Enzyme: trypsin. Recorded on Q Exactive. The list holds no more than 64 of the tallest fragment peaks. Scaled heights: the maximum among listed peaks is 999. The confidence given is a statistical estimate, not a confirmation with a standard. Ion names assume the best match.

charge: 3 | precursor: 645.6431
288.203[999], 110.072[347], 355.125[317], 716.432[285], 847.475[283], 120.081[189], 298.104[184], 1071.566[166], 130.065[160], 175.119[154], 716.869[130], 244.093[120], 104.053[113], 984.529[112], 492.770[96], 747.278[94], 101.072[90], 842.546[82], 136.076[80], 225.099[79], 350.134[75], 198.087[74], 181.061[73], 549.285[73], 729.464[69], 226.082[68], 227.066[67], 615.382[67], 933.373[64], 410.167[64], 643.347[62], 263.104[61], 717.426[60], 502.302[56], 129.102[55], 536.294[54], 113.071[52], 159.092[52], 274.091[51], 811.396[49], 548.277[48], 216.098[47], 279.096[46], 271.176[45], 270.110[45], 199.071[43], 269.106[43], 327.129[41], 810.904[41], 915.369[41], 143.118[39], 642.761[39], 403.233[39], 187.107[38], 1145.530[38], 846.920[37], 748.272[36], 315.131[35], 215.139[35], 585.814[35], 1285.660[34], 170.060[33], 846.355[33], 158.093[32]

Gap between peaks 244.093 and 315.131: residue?
The observed gap, 71.038, agrees with the residue mass of alanine (A), 71.037.

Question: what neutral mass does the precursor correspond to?
From (m/z − 1.00728) × 3 we get 1933.907 Da.

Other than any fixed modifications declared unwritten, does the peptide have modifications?
No, there is none to report.

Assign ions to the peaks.
175.119 [y_1 +R], 288.203 [y_2 +L], 403.233 [y_3 +D], 502.302 [y_4 +V], 615.382 [y_5 +I], 716.432 [y_6 +T], 847.475 [y_7 +M], 984.529 [y_8 +H], 492.770 [y_8(2+)], 1071.566 [y_9 +S], 585.814 [y_10(2+) +V], 1285.660 [y_11 +D], 716.869 [y_12(2+) +F], 810.904 [y_14(2+) +GM], 244.093 [b_2 +QD], 315.131 [b_3 +A], 158.093 [y_1-17], 271.176 [y_2-17], 226.082 [b_2-18], 227.066 [b_2-17], 298.104 [b_3-17], 355.125 [b_4-17], 747.278 [b_7-18], 748.272 [b_7-17], 846.355 [b_8-18], 933.373 [b_9-18], 101.072 [a_1], 216.098 [a_2], 187.107 [internal VS], 215.139 [internal TI], 225.099 [internal SH], 263.104 [internal FD], 269.106 [internal HM], 104.053 [M immonium], 110.072 [H immonium], 120.081 [F immonium]

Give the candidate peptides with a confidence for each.
* QDAGMFDVSHMTIVDLR (0.99)

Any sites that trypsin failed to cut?
Zero missed sites.

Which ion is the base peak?
The peak at m/z 288.203 is assigned to y_2, which represents the last 2 residues (LR), charge 1+.

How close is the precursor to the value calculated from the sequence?
Computed m/z 645.6415, giving +2.5 ppm error.